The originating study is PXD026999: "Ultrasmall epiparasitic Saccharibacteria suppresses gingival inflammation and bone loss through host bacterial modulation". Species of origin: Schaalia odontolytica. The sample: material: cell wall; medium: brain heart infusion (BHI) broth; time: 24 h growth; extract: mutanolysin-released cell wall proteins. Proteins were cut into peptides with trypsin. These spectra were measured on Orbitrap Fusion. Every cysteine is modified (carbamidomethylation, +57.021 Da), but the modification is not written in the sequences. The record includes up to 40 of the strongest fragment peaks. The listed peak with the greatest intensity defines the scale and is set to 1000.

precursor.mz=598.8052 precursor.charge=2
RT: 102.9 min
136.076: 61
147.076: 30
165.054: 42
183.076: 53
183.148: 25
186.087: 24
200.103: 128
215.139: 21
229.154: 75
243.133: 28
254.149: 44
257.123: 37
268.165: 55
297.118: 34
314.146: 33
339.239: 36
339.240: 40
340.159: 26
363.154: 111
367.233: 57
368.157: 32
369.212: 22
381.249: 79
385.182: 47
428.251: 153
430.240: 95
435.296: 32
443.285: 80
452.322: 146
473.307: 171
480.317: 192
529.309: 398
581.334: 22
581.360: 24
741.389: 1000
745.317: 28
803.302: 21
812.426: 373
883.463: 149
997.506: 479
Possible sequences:
  AQNAAPDVPASR | 99%
Modifications: none
Elemental formula: C49H81N17O18
Error: +1.1 ppm
Matched intensity: 65%
Observed mass: 1195.596 Da
Matched peaks: 183.076: b2-NH3, 186.087: int(NA), 200.103: b2, 257.123: int(NAA), 268.165: int(VPA), 297.118: b3-NH3, 314.146: b3, 368.157: b4-NH3, 385.182: b4, 430.240: y4, 529.309: y5, 741.389: y7, 812.426: y8, 883.463: y9, 997.506: y10